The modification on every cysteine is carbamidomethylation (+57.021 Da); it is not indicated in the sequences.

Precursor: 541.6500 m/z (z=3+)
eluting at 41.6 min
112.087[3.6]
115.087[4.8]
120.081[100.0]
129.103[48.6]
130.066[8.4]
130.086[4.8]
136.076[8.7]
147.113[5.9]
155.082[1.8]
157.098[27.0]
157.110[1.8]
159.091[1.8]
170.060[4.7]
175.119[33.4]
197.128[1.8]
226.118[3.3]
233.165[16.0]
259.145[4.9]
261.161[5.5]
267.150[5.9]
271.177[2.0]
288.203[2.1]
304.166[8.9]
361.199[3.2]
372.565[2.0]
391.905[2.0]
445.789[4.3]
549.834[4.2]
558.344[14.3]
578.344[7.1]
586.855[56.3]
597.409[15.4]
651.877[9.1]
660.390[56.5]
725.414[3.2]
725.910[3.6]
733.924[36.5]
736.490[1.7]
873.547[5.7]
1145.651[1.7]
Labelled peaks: y1 (175.119); y2 (288.203); y5 (597.409); y7²⁺ (445.789); y9²⁺ (558.344); y10²⁺ (586.855); y11²⁺ (660.390); y12²⁺ (733.924); b1 (157.098); b2 (304.166); y1-H2O (157.110); y2-NH3 (271.177); y6-NH3 (736.490); y7-NH3 (873.547); y9-NH3²⁺ (549.834); y10-NH3²⁺ (578.344); y11-NH3²⁺ (651.877); y12-NH3²⁺ (725.414); a1 (129.103); internal GP (155.082); internal PV (197.128); internal PQ (226.118); immonium R-NH3 (112.087); immonium F (120.081); y12-NH3²⁺ 13C (725.910)
Possible identities: {"[+43.0058]-LFFGPQHRPVILR": "confident, 99%"}
Modifications: carbamylation on the N-terminus | Formula: C77H119N23O16 | Calculated mass: 1621.9205 Da | Intensity explained: 85% | Bonds covered: 8 of 12 | Taxon: Homo sapiens | Observed mass: 1621.928 Da | Order not shown by the fragments: P5-Q6, H7-R8, P9-I11

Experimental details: The origin of the sample is Homo sapiens. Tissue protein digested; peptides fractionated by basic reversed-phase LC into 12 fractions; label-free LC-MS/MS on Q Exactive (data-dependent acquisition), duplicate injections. Sample details: material: lung tissue; clinical group: lung squamous cell carcinoma tumor; method: label-free LC-MS/MS, Q Exactive, basic reversed-phase fractionation; fraction: bRPLC fraction 12. The proteins underwent trypsin digestion. Fragmented using HCD.